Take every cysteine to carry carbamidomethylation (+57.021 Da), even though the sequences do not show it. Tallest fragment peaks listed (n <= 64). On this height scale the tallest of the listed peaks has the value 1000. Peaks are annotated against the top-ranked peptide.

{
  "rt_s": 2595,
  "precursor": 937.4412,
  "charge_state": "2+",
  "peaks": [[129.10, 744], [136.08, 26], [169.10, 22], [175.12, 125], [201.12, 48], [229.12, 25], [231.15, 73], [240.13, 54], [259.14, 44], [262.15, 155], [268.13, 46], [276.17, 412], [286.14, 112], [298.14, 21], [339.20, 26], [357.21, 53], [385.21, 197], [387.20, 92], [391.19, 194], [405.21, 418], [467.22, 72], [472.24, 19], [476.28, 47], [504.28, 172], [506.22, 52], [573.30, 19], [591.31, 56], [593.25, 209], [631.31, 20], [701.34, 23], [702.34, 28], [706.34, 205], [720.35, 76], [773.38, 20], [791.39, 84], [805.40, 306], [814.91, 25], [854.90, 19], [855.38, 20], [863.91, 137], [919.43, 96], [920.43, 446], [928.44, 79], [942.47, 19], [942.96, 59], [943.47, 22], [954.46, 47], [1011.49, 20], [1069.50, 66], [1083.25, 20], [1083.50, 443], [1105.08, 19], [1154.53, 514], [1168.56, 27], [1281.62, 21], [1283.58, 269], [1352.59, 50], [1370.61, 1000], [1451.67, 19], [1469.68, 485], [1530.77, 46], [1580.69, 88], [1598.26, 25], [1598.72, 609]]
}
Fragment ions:
* 136.08 = imm(Y)
* 175.12 = y1
* 201.12 = internal-LS
* 229.12 = internal-EV
* 259.14 = b2-NH3
* 262.15 = y2
* 276.17 = b2
* 339.20 = internal-KEV-H2O
* 357.21 = internal-KEV
* 387.20 = b3-H2O
* 391.19 = y3
* 405.21 = b3
* 476.28 = a4
* 504.28 = b4
* 506.22 = y4
* 573.30 = b5-H2O
* 593.25 = y5
* 706.34 = y6
* 720.35 = b6
* 773.38 = b7-H2O
* 791.39 = b7
* 805.40 = y7
* 854.90 = y15-H2O^2
* 863.91 = y15^2
* 920.43 = y8
* 928.44 = prec-H2O^2
* 954.46 = b8
* 1083.50 = y9
* 1154.53 = y10
* 1168.56 = b10
* 1283.58 = y11
* 1352.59 = y12-H2O
* 1370.61 = y12
* 1451.67 = y13-H2O
* 1469.68 = y13
* 1598.72 = y14
Match: FKEVSEAYDVLSDESR
Assignment confidence: high
Modifications: none; Calculated monoisotopic mass: 1872.8741 Da; Bonds covered: 15 of 15; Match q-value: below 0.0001; Protein: Chaperone protein DnaJ (dnaJ, Q0RBC2); Location: 52-67; Protein's organism: Frankia alni

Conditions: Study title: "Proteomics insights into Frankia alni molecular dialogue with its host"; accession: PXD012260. Organism(s): Frankia alni ACN14a. Conditions of this sample: strain: ACN14a. Proteins were proteolysed with trypsin. Data acquired on Q Exactive.